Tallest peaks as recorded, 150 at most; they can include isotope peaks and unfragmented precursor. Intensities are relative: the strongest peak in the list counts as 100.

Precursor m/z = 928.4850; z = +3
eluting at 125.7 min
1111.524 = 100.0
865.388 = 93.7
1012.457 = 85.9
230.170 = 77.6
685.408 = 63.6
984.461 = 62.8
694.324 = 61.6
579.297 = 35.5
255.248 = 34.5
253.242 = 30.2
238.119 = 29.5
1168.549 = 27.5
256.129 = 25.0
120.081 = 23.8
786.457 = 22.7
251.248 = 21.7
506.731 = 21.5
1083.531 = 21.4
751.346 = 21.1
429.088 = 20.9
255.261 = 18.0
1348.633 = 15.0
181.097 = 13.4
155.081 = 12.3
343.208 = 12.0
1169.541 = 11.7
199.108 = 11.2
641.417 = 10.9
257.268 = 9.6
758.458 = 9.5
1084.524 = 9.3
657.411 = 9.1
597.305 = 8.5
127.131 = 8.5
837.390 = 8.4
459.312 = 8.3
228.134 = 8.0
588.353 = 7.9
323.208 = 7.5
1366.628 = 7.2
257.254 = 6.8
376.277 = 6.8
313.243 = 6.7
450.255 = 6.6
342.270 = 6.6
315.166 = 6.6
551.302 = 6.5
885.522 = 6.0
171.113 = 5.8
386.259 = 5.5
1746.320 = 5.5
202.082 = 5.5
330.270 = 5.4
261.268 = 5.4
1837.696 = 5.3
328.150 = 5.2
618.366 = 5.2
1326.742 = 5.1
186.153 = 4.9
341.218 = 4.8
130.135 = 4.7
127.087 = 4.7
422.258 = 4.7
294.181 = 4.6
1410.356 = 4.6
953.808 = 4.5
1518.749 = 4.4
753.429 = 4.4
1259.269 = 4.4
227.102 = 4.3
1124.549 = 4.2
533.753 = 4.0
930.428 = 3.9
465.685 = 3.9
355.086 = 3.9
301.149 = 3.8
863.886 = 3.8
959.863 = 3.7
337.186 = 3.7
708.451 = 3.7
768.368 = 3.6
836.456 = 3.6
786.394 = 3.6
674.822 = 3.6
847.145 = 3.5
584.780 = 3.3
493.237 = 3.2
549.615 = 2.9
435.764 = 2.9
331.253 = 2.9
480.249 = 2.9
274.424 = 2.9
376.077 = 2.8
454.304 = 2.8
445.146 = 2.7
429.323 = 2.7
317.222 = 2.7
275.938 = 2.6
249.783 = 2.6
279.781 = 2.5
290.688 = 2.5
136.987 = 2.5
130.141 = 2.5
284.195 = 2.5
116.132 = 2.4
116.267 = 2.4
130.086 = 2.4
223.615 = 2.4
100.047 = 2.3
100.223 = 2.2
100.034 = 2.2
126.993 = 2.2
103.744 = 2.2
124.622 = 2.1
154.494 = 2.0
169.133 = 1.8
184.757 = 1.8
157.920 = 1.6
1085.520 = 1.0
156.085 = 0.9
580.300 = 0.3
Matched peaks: {"376.277": "y1+", "450.255": "b2+", "579.297": "b3+", "694.324": "b4+", "751.346": "b5+", "865.388": "b6+", "1012.457": "b7+", "1111.524": "b8+", "1168.549": "b9+", "459.312": "y2-CH4SO+", "1348.633": "b11-H2O+", "422.258": "a2+", "551.302": "a3+", "837.390": "a6+", "984.461": "a7+", "1083.531": "a8+", "238.119": "int. GPT-H2O", "256.129": "int. GPT", "301.149": "int. SNV", "315.166": "int. LSN", "120.081": "immonium F", "230.170": "whole tag", "127.131": "tag reporter", "130.135": "tag reporter", "130.141": "tag reporter", "580.300": "b3+ isotope"}
Best hit: (+229.16)-GYEN(+0.98)GNFVGPTILSNVRPDM(+15.99)K(+229.16), 0.75 / (+229.16)-GYEN(+0.98)GNFVGPTILSNVRP(+15.99)DMK(+229.16), 0.20
These differ only in where the modification sits.
Species: Cyprinodon variegatus
Precursor neutral mass: 2782.433 Da

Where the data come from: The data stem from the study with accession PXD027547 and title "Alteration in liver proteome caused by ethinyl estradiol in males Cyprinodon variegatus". Species: Cyprinodon variegatus. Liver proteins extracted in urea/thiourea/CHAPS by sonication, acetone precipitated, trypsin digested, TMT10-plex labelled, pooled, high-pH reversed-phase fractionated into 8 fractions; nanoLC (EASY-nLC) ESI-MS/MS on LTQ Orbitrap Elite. Protease used: trypsin. What were the spectra measured on? LTQ Orbitrap Elite.